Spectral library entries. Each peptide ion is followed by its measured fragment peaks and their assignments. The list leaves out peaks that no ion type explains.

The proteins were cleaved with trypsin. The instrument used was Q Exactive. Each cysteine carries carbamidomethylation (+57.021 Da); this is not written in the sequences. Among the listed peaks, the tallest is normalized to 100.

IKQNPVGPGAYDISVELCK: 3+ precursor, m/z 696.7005
101.071|9 <immonium Q>
127.087|14 <int GP-CO>
129.102|77 <y1-H2O>
130.087|13 <y1-NH3>
133.043|17 <immonium C(cam)>
136.076|100 <immonium Y>
147.113|19 <y1>
155.082|25 <int GP>
159.113|17 <int SV-CO>
187.108|17 <int SV>
201.124|21 <int IS>
212.104|21 <int NP>
226.119|19 <int PGA>
229.118|13 <int DI>
242.187|8 <b2>
243.110|11 <int QN>
254.151|7 <int PVG>
274.123|10 <int LC>
279.097|12 <int YD>
283.140|10 <int GPGA>
289.133|11 <y2-H2O>
290.117|6 <y2-NH3>
298.140|10 <int DIS-H2O>
307.145|81 <y2>
311.171|8 <int NPV>
316.152|27 <int DIS>
350.136|6 <int AYD>
370.246|8 <b3>
420.229|39 <y3>
429.236|10 <int ISVE>
467.258|9 <b4-NH3>
484.288|13 <b4>
504.210|18 <int PGAYD>
531.260|15 <y4-H2O>
549.272|37 <y4>
648.341|22 <y5>
680.411|10 <b6>
735.372|73 <y6>
848.452|19 <y7>
962.544|10 <b10>
963.489|21 <y8>
1126.550|19 <y9>
1240.626|10 <b12>
Est. probability: 99%

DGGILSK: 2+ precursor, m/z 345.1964
129.103|99 <y1-H2O>
130.087|64 <y1-NH3>
145.061|28 <a2>
147.113|100 <y1>
173.056|29 <b2>
216.134|18 <y2-H2O>
228.135|19 <int GGI>
230.078|13 <b3>
234.146|88 <y2>
329.218|6 <y3-H2O>
347.229|55 <y3>
517.336|6 <y5>
Est. probability: 95%

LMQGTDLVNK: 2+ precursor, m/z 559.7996
104.054|46 <immonium M>
129.103|65 <y1-H2O>
130.087|21 <y1-NH3>
147.113|42 <y1>
217.137|100 <a2>
243.146|5 <y2-H2O>
244.129|23 <y2-NH3>
256.094|10 <int GTD-H2O>
261.156|81 <y2>
274.103|15 <int GTD>
360.226|32 <y3>
387.188|24 <int GTDL>
473.308|17 <y4>
588.334|7 <y5>
746.406|38 <y7>
856.456|32 <y8-H2O>
857.441|32 <y8-NH3>
874.459|5 <y8>
Est. probability: 99%

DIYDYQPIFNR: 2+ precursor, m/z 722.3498
101.071|5 <immonium Q>
112.087|2 <immonium R-NH3>
120.081|7 <immonium F>
136.076|98 <immonium Y>
158.093|3 <y1-NH3>
175.119|12 <y1>
183.149|6 <int PI-CO>
201.124|95 <a2>
211.144|7 <int PI>
229.118|26 <b2>
251.103|14 <int YD-CO>
262.119|2 <int FN>
272.136|6 <y2-NH3>
279.098|19 <int YD>
289.162|6 <y2>
292.129|8 <int YQ>
358.215|3 <int PIF>
392.182|3 <b3>
407.156|3 <int DYQ>
419.203|6 <y3-NH3>
436.230|10 <y3>
442.161|4 <int YDY>
507.210|5 <b4>
549.317|4 <y4>
629.341|12 <y5-NH3>
646.367|100 <y5>
757.404|13 <y6-NH3>
774.425|20 <y6>
937.490|37 <y7>
1035.483|2 <y8-NH3>
1052.516|35 <y8>
1215.581|17 <y9>
Est. probability: 99%